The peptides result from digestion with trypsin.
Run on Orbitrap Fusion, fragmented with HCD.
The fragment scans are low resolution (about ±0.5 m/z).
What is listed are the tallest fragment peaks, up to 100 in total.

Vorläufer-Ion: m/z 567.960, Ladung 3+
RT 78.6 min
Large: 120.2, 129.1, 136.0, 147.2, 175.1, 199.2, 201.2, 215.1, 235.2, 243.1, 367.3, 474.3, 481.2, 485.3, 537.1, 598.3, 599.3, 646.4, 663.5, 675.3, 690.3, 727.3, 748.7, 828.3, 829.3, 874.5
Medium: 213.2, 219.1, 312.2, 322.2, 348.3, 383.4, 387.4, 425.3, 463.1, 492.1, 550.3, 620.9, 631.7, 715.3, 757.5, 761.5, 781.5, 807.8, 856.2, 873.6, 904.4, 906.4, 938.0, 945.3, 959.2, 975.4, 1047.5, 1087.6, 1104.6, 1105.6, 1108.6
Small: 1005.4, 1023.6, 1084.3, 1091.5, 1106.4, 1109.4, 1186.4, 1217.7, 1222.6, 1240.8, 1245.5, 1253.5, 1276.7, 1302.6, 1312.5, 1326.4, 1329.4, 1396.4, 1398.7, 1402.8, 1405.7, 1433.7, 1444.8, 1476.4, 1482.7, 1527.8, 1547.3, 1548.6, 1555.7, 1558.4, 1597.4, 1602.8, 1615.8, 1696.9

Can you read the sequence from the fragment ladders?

Given a precursor m/z of 567.960 and a charge of 3+, the neutral mass equals 1700.858 Da.

Starting from water plus a proton (19.018), the y series reads from the C-terminus:
y1 175.1: +156.1 = R
y2 322.2: +147.1 = F
y3 485.3: +163.1 = Y
y4 598.3: +113.0 = L/I
y5 727.3: +129.0 = E
y6 874.5: +147.2 = F
y7 945.3: +70.8 = A
y8 1108.6: +163.3 = Y
Mass difference, last y ion to MH+: 593.3 = a gap (residues unknown)

Reading from the N-terminal end, the b series starts at a proton (1.007):
b2 243.1: +242.1 = a gap (could be E + L/I, or K/Q + N, in either order)
b4 481.2: +238.1 = a gap (could be H + T, in either order)
b(n) 828.3: +347.1 = a gap (residues unknown)
b(n) 975.4: +147.1 = F
b(n) 1104.6: +129.2 = E
b(n) 1217.7: +113.1 = L/I
b(n) 1527.8: +310.1 = a gap (could be F + Y, or M(+15.99) + Y, in either order)
The gap from the last b ion to the whole peptide (MH+, less water) is 156.1, which corresponds to R

Given the precursor mass, the b ion at 481.2 and the y ion at 1108.6 break bonds that are 113.1 apart: L/I

From these steps alone: (242.1 Da)(238.1 Da)LYAFELYFR. L stands for leucine or isoleucine, which have the same mass.

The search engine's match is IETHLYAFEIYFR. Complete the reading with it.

Gap 242.1 -> IE (242.127)
Gap 238.1 -> TH (238.107)
The whole peptide comes to 1700.856 Da, against 1700.858 measured.

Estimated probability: 99%
Ion assignments: 175.1: y1, 322.2: y2, 485.3: y3, 598.3: y4, 727.3: y5, 874.5: y6, 945.3: y7, 1108.6: y8, 243.1: b2, 481.2: b4, 828.3: b7, 975.4: b8, 1104.6: b9, 1217.7: b10, 1527.8: b12, 1091.5: y8-NH3, 463.1: b4-H2O, 215.1: a2, 120.2: immonium F, 136.0: immonium Y, 1109.4: y8 M+1